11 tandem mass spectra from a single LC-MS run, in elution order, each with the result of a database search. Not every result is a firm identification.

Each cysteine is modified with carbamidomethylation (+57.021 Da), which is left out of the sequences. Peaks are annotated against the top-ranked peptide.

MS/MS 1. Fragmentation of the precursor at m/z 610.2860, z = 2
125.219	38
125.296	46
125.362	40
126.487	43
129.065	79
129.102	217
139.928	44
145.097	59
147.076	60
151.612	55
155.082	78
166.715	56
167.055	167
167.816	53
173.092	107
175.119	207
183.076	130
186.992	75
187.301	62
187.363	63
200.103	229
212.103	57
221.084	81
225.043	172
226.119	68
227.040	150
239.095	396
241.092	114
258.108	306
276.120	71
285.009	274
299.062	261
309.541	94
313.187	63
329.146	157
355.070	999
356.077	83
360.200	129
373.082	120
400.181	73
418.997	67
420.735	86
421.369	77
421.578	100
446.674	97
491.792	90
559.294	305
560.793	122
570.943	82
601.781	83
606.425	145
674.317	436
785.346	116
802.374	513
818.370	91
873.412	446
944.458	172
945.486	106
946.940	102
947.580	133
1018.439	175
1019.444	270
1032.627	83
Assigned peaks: 175.119 = y1 +R, 360.200 = y3 +GQ, 559.294 = y5 +AQ, 674.317 = y6 +D, 802.374 = y7 +Q, 873.412 = y8 +A, 944.458 = y9 +A, 276.120 = b3 +SST, 785.346 = y7-NH3, 258.108 = b3-H2O, 329.146 = b4-H2O, 400.181 = b5-H2O, 147.076 = a2, 601.781 = p-NH3^2+
Proposed peptide: SSTAAQDAQGQR
Confidence: 0.99
Mods: none
Molecular formula: C46H78N18O21
Source protein: Integral membrane protein GPR180 (GPR180, Q86V85)
Precursor neutral mass: 1218.557 Da
Cleavage: one end was not made by the enzyme

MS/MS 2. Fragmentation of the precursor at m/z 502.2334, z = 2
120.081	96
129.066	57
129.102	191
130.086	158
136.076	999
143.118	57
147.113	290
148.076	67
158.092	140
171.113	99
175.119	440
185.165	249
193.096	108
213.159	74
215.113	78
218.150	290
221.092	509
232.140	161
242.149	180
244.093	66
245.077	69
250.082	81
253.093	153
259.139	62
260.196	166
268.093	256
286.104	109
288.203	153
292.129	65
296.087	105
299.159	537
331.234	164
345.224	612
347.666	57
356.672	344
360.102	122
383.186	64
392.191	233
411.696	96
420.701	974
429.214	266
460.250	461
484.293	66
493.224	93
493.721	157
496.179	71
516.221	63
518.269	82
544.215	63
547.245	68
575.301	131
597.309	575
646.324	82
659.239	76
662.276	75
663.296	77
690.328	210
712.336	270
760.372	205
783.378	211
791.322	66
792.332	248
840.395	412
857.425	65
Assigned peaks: 175.119 = y1 +R, 232.140 = y2 +G, 345.224 = y3 +L, 460.250 = y4 +D, 597.309 = y5 +H, 299.159 = y5^2+, 712.336 = y6 +D, 356.672 = y6^2+, 783.378 = y7 +A, 392.191 = y7^2+, 840.395 = y8 +G, 420.701 = y8^2+, 221.092 = b2 +YG, 292.129 = b3 +A, 544.215 = b5 +DH, 659.239 = b6 +D, 158.092 = y1-NH3, 215.113 = y2-NH3, 347.666 = y6-H2O^2+, 383.186 = y7-H2O^2+, 411.696 = y8-H2O^2+, 193.096 = a2, 516.221 = a5, 493.224 = p-H2O^2+, 493.721 = p-NH3^2+, 129.066 = internal-GA, 143.118 = internal-LG-CO, 171.113 = internal-LG, 244.093 = internal-GAD, 253.093 = internal-DH, 136.076 = Y immonium
Proposed peptide: YGADHDLGR
Confidence: 0.99
Mods: none
Molecular formula: C42H62N14O15
Source protein: All-trans-retinol 13,14-reductase (RETSAT, Q6NUM9)
Precursor neutral mass: 1002.452 Da
Cleavage: one end was not made by the enzyme

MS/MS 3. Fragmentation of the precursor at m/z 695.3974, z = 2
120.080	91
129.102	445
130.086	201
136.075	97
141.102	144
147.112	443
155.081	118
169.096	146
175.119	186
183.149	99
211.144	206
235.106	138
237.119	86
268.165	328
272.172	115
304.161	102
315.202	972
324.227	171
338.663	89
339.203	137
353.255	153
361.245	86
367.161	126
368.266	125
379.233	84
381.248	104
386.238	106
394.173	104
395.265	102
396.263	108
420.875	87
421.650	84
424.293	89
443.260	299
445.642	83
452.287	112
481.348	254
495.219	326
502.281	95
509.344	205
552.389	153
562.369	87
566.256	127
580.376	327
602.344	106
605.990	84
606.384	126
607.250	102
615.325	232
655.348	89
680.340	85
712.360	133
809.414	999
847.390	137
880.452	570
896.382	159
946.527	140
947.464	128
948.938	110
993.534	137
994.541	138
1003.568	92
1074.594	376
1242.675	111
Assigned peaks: 147.112 = y1 +K, 315.202 = y3 +PA, 386.238 = y4 +A, 443.260 = y5 +G, 712.360 = y8 +GPD, 809.414 = y9 +P, 880.452 = y10 +A, 993.534 = y11 +I, 602.344 = y13^2+ +PL, 396.263 = b4, 509.344 = b5 +I, 580.376 = b6 +A, 946.527 = b10, 502.281 = b11^2+ +G, 1074.594 = b12 +A, 1242.675 = b14 +PA, 129.102 = y1-H2O, 130.086 = y1-NH3, 169.096 = b2-NH3, 379.233 = b4-NH3, 562.369 = b6-H2O, 368.266 = a4, 481.348 = a5, 552.389 = a6, 155.081 = internal-GP, 183.149 = internal-PL-CO, 211.144 = internal-PL, 268.165 = internal-GPL, 324.227 = internal-PLI, 339.203 = internal-IAPG, 367.161 = internal-PGPD, 381.248 = internal-GPLI, 395.265 = internal-PLIA, 495.219 = internal-PGPDGA, 994.541 = y11 iso1
Proposed peptide: KGPLIAPGPDGAPAK as its M+1 isotope
Confidence: 0.99
Mods: none
Molecular formula: C63H105N17O18
Source protein: Sodium- and chloride-dependent creatine transporter 1 (SLC6A8, P48029)
Precursor neutral mass: 1388.780 Da (M+1 peak)

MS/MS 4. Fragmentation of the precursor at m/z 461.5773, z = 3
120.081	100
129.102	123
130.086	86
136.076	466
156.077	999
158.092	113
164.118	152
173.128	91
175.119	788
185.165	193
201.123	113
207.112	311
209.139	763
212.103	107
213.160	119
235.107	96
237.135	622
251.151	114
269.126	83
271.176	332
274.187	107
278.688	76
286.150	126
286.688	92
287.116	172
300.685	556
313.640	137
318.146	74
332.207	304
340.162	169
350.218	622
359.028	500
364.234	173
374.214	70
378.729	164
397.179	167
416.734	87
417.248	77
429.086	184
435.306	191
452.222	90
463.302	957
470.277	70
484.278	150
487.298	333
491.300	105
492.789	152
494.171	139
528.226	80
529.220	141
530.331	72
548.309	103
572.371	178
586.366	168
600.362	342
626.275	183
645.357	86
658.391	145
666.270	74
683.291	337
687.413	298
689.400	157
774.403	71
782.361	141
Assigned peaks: 156.077 = y1 +H, 287.116 = y2 +M, 529.220 = y4 +NQ, 626.275 = y5 +P, 313.640 = y5^2+, 683.291 = y6 +G, 782.361 = y7 +V, 237.135 = b2 +HV, 350.218 = b3 +I, 463.302 = b4 +I, 600.362 = b5 +H, 300.685 = b5^2+, 378.729 = b7^2+ +VG, 484.278 = b9^2+ +PN, 548.309 = b10^2+ +Q, 666.270 = y6-NH3, 332.207 = b3-H2O, 209.139 = a2, 435.306 = a4, 185.165 = internal-VI-CO, 212.103 = internal-PN, 213.160 = internal-VI, 251.151 = internal-IH, 269.126 = internal-GPN, 340.162 = internal-PNQ, 364.234 = internal-IIH
Proposed peptide: HVIIHVGPNQMH as its M+1 isotope
Confidence: 0.99
Mods: none
Molecular formula: C61H96N20O15S
Source protein: Glucoside xylosyltransferase 2 (GXYLT2, A0PJZ3)
Precursor neutral mass: 1381.710 Da (M+1 peak)

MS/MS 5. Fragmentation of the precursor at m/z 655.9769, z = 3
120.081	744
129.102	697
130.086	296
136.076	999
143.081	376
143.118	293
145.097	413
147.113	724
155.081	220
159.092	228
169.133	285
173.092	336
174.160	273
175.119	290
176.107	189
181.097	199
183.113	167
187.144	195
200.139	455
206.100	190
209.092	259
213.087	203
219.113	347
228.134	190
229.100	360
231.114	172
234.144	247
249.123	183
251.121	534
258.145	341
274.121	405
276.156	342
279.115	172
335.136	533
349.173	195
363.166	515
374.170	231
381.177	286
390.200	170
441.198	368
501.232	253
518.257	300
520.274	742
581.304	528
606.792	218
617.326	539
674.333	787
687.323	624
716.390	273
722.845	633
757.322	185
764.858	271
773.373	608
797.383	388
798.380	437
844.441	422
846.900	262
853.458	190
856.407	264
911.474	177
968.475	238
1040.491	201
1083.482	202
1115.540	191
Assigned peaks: 147.113 = y1 +K, 276.156 = y2 +E, 390.200 = y3 +N, 518.257 = y4 +Q, 617.326 = y5 +V, 716.390 = y6 +V, 853.458 = y7 +H, 968.475 = y8 +N(+0.98), 1115.540 = y9 +F, 687.323 = y12^2+ +GSN, 722.845 = y13^2+ +A, 773.373 = y14^2+ +T, 846.900 = y15^2+ +F, 143.081 = b2 +AA, 274.121 = b3 +M, 129.102 = y1-H2O, 130.086 = y1-NH3, 258.145 = y2-H2O, 501.232 = y4-NH3, 251.121 = y4-NH3^2+, 606.792 = y10-NH3^2+, 764.858 = y14-NH3^2+, 120.081 = F immonium
Proposed peptide: AAMFTAGSNFN(+0.98)HVVQNEK
Confidence: 0.98
Mods: deamidation on N11
Molecular formula: C85H128N24O28S
Source protein: Protein-S-isoprenylcysteine O-methyltransferase (ICMT, O60725)
Precursor neutral mass: 1964.909 Da

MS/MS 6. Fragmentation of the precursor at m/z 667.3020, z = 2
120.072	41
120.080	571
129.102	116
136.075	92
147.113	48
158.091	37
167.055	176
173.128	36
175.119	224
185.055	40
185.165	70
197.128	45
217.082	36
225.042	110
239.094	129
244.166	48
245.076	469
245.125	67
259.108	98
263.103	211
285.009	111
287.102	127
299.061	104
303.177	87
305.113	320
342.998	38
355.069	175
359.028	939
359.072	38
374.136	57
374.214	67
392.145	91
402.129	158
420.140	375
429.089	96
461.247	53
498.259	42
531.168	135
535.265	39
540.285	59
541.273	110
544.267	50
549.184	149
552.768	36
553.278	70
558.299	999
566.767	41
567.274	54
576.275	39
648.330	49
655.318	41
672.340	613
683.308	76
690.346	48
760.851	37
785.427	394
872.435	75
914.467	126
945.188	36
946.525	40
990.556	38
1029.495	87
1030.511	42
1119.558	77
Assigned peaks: 175.119 = y1 +R, 303.177 = y2 +Q, 374.214 = y3 +A, 461.247 = y4 +S, 558.299 = y5 +P, 672.340 = y6 +N, 785.427 = y7 +L, 914.467 = y8 +E, 1029.495 = y9 +D, 305.113 = b2 +(+27.99)-EF, 420.140 = b3 +D, 549.184 = b4 +E, 158.091 = y1-NH3, 540.285 = y5-H2O, 541.273 = y5-NH3, 655.318 = y6-NH3, 287.102 = b2-H2O, 402.129 = b3-H2O, 531.168 = b4-H2O, 392.145 = a3, 217.082 = internal-DE-CO, 245.076 = internal-DE, 263.103 = internal-FD, 120.080 = F immonium
Proposed peptide: (+27.99)-EFDELNPSAQR
Confidence: 0.75
Precursor neutral mass: 1332.589 Da

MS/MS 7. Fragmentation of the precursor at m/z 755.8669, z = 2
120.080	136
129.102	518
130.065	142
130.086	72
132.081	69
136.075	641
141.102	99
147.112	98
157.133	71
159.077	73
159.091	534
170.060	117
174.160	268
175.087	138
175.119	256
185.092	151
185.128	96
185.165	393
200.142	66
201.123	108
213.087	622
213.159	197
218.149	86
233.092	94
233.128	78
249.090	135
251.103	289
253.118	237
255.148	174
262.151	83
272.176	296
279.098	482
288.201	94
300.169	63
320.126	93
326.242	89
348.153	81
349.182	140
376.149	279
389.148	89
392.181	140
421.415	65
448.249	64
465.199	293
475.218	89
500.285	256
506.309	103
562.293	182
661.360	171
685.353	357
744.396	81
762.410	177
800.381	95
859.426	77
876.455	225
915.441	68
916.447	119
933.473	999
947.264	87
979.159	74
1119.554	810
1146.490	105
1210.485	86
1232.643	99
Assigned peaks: 175.119 = y1 +R, 262.151 = y2 +S, 349.182 = y3 +S, 448.249 = y4 +V, 562.293 = y5 +N, 661.360 = y6 +V, 762.410 = y7 +T, 876.455 = y8 +N, 933.473 = y9 +G, 1119.554 = y10 +W, 1232.643 = y11 +I, 279.098 = b2 +YD, 392.181 = b3 +I, 744.396 = y7-H2O, 859.426 = y8-NH3, 916.447 = y9-NH3, 251.103 = a2, 201.123 = internal-TV, 272.176 = internal-IW-CO, 300.169 = internal-IW, 136.075 = Y immonium, 159.091 = W immonium
Proposed peptide: YDIWGNTVNVSSR
Confidence: 0.99
Mods: none
Molecular formula: C66H99N19O22
Source protein: Adenylate cyclase type 6 (ADCY6, O43306)
Precursor neutral mass: 1509.719 Da
Cleavage: one end was not made by the enzyme

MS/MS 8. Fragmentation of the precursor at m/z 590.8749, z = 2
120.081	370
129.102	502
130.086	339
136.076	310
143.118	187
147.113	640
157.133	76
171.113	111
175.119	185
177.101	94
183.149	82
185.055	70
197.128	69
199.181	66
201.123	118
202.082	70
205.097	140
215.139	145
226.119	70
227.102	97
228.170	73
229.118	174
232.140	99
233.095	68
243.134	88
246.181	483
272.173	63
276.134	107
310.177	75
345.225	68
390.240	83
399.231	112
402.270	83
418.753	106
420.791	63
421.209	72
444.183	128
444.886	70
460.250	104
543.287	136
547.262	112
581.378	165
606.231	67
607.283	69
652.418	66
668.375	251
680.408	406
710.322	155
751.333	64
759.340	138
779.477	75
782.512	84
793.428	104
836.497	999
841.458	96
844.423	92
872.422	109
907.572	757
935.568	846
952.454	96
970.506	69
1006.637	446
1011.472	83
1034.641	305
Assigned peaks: 147.113 = y1 +K, 246.181 = y2 +V, 402.270 = y4 +GV, 782.512 = y8, 243.134 = b2 +T(+27.99)L, 399.231 = b3 +R, 680.408 = b6 +PAL, 779.477 = b7 +V, 390.240 = b7^2+, 836.497 = b8 +G, 418.753 = b8^2+, 935.568 = b9 +V, 1034.641 = b10 +V, 129.102 = y1-H2O, 130.086 = y1-NH3, 228.170 = y2-H2O, 215.139 = a2, 907.572 = a9, 1006.637 = a10
Proposed peptide: T(+27.99)LRPALVGVVK
Confidence: 0.70
Other candidates: (+27.99)-TLRPALVGVVK - 0.05
Precursor neutral mass: 1179.735 Da

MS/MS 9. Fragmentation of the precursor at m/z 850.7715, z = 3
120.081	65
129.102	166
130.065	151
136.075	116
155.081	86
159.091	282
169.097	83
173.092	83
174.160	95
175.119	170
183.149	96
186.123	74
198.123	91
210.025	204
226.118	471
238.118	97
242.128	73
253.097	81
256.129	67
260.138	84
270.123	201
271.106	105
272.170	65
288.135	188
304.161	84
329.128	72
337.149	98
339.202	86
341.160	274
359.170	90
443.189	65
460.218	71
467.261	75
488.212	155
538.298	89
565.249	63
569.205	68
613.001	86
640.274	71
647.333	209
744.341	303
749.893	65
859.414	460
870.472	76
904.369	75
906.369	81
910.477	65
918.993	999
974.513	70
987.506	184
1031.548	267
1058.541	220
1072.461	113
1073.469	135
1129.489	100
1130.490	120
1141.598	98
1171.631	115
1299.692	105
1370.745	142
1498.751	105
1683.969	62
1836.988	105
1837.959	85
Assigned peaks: 175.119 = y1 +R, 304.161 = y2 +E, 647.333 = y5 +LTE, 859.414 = y7 +PD, 987.506 = y8 +K, 1058.541 = y9 +A, 1171.631 = y10 +L, 1299.692 = y11 +Q, 1370.745 = y12 +A, 749.893 = y13^2+ +Q, 870.472 = y16^2+ +GAL, 1836.988 = y17 +P, 918.993 = y17^2+, 1031.548 = y19^2+ +PQ, 288.135 = b2 +WT, 359.170 = b3 +A, 488.212 = b4 +E, 744.341 = y6-H2O, 910.477 = y17-NH3^2+, 974.513 = y18-NH3^2+, 270.123 = b2-H2O, 341.160 = b3-H2O, 260.138 = a2, 460.218 = a4, 155.081 = internal-PG, 173.092 = internal-TA, 198.123 = internal-PQ-CO, 226.118 = internal-PQ, 339.202 = internal-PGAL, 467.261 = internal-PGALQ, 538.298 = internal-PGALQA, 159.091 = W immonium
Proposed peptide: WTAEPQPGALQAQLAKPDLTEER as its M+1 isotope
Confidence: 0.99
Mods: none
Molecular formula: C112H177N31O37
Source protein: Doublesex- and mab-3-related transcription factor 3 (DMRT3, Q9NQL9)
Precursor neutral mass: 2549.293 Da (M+1 peak)

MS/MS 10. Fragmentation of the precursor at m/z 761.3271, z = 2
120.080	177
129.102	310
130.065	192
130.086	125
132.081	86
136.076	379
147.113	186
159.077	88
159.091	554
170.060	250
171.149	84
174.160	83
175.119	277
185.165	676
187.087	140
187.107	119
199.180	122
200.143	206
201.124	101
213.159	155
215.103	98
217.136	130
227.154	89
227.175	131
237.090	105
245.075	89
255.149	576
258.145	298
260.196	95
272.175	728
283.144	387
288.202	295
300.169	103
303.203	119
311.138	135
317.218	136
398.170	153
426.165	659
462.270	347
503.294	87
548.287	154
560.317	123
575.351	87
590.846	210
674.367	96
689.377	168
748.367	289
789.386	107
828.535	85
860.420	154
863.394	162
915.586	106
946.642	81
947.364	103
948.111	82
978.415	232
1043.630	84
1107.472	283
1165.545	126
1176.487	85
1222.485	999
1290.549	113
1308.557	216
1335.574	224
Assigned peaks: 175.119 = y1 +R, 288.202 = y2 +L, 548.287 = y4 +ME, 748.367 = y6 +AE, 863.394 = y7 +D, 978.415 = y8 +S(+27.99), 1107.472 = y9 +E, 1222.485 = y10 +D, 1335.574 = y11 +L, 300.169 = b2 +WL, 272.175 = a2, 159.091 = W immonium
Proposed peptide: WLDES(+27.99)DAEMELR
Confidence: 0.90
Mods: formylation on S5
Molecular formula: C64H96N16O25S
Source protein: Very-long-chain (3R)-3-hydroxyacyl-CoA dehydratase 3 (HACD3, Q9P035)
Precursor neutral mass: 1520.640 Da

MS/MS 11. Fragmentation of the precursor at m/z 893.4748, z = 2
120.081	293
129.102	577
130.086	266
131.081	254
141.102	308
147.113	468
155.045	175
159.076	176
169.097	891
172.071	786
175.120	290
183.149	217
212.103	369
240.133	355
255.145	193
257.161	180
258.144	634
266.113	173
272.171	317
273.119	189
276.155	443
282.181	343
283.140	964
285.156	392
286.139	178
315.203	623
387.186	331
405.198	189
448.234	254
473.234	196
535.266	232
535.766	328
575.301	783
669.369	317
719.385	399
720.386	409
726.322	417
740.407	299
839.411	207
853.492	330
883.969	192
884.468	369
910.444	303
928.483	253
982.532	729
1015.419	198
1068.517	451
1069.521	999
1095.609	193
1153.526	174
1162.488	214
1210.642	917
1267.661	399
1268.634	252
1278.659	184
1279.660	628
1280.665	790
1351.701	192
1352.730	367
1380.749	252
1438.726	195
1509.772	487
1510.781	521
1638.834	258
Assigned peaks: 147.113 = y1 +K, 276.155 = y2 +E, 405.198 = y3 +E, 575.301 = y5 +GL, 669.369 = b6, 740.407 = b7 +A, 853.492 = b8 +L, 982.532 = b9 +E, 1095.609 = b10 +I, 1210.642 = b11 +D, 1267.661 = b12 +G, 1380.749 = b13 +L, 1638.834 = b15 +EE, 129.102 = y1-H2O, 130.086 = y1-NH3, 258.144 = y2-H2O, 387.186 = y3-H2O, 883.969 = p-H2O^2+, 285.156 = internal-NLG, 286.139 = internal-IDG, 884.468 = p-H2O^2+ iso1
Proposed peptide: RENLGVALEIDGLEEK as its M+1 isotope
Confidence: 0.99
Mods: none
Molecular formula: C76H129N21O28
Source protein: Coiled-coil domain-containing protein 167 (CCDC167, Q9P0B6)
Precursor neutral mass: 1784.935 Da (M+1 peak)

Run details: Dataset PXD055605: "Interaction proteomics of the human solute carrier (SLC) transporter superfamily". Sample source (organism): Homo sapiens. Affinity purification–mass spectrometry map of protein interactors for about 400 human solute carrier transporters, each expressed as a doxycycline-inducible strep-HA-tagged bait in HEK 293 cells. This subset holds two biological replicate pulldowns of a single bait, SLC15A3. Experimental condition: strain: HEK 293 Jump In T-REx; material: cells; genotype: overexpression of strep-HA-tagged SLC15A3; treatment: doxycycline induction; dose: 1 µg/mL doxycycline; time: 24 h induction; medium: high-glucose DMEM with 10% FBS; extract: StrepTactin affinity purification. The protease used was trypsin. Fragment spectra were generated by HCD and measured on Q Exactive.